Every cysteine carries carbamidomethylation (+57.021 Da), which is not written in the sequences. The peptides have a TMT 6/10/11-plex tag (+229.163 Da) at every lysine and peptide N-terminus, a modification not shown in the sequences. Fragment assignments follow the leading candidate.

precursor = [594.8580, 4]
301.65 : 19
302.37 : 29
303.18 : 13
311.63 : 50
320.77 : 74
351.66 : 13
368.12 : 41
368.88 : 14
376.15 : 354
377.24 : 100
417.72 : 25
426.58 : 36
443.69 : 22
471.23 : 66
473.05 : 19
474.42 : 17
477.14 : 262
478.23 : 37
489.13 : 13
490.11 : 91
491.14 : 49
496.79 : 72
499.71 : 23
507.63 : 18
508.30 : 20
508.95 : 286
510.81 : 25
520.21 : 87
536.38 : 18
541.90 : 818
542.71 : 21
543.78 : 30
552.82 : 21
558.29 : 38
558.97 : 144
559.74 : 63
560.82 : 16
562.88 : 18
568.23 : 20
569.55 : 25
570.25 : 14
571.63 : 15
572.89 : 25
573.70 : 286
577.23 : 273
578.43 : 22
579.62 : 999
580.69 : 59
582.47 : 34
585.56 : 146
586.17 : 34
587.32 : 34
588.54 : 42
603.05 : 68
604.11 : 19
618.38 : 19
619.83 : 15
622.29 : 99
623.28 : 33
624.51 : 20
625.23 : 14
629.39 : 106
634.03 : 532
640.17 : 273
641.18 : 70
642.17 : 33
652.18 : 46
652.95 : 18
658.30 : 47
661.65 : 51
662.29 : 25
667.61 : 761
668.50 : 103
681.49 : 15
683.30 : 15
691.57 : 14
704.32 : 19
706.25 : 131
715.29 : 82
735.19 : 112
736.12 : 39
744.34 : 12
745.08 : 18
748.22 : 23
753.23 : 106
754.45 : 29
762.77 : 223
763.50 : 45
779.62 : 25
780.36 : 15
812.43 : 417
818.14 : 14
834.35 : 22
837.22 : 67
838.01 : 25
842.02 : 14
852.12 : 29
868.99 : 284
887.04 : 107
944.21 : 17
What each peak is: y1 376.15; y2 477.14; y3 640.17; y4 753.23; b2 715.29; b8²⁺ 706.25; b9²⁺ 762.77; b11²⁺ 868.99; y3-H2O 622.29; y5-H2O 834.35; b3 or b10²⁺ 812.43; y1 13C 377.24; y2 13C 478.23; y3 13C 641.18
Putative IDs:
  QKPEVDQQIVIYTK (99%)
Mods: only the fixed ones
Calculated monoisotopic mass: 2375.4033 Da
Precursor mass error: -0.2 ppm
Explained intensity: 26%
Bonds covered: 7 of 13
From protein: Tetraspanin-5 (Tspan5, P62080)
Location: 206-219
Residues whose order the peaks leave open: Q1-K2, P3-Q8

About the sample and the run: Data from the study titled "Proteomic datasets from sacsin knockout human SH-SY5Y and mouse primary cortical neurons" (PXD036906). The sample under study is from Mus musculus. Digestion was done with trypsin. The method of fragmentation was CID. MS2 resolution: low (0.5 m/z tolerance).